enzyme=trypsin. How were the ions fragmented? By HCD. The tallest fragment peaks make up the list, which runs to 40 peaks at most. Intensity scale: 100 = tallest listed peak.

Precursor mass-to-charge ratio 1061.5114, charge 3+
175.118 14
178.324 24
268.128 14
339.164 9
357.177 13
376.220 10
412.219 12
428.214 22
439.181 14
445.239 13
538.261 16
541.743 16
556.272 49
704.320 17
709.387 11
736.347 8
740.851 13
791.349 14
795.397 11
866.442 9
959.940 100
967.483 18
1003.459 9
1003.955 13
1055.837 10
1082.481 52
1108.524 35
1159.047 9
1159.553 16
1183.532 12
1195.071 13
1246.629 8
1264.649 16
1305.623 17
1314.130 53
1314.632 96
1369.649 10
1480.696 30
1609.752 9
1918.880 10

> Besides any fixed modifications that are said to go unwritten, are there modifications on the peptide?
No modifications to list.

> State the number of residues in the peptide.
Residue count: 31.

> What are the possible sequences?
PSTAAQPAAATPLSPPDEPSLTPGHSPMWDR
Confidence in the match: 99%

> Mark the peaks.
175.12 → y1
704.32 → y5
791.35 → y6
1082.48 → y9
541.74 → y9²⁺
1183.53 → y10
1480.70 → y13
740.85 → y13²⁺
1609.75 → y14
1918.88 → y17
959.94 → y17²⁺
1003.46 → y18²⁺
1108.52 → y20²⁺
1159.05 → y21²⁺
1314.13 → y25²⁺
357.18 → b4
428.21 → b5
556.27 → b6
795.40 → b9
866.44 → b10
967.48 → b11
1264.65 → b14
1305.62 → y25-NH3²⁺
1369.65 → y26-NH3²⁺
268.13 → b3-H2O
339.16 → b4-H2O
538.26 → b6-H2O
1246.63 → b14-H2O
1055.84 → p-NH3³⁺
412.22 → internal PAAAT
439.18 → internal PPDE
1003.96 → y18²⁺ isotope
1159.55 → y21²⁺ isotope
1314.63 → y25²⁺ isotope

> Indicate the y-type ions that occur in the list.
y1, y5, y6, y9, y10, y13, y14, y17, y18, y20, y21 and y25.

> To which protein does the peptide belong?
non-specific serine/threonine protein kinase (FGENESH: predicted gene_2.335, A0A0K3C9W8, Rhodotorula toruloides), residues 1128 to 1158; the same sequence is also encoded elsewhere (other genes: 1).

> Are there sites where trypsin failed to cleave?
No site was missed.

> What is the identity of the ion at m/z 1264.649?
The peak at m/z 1264.649 is b14: the first 14 residues (PSTAAQPAAATPLS), charge 1+.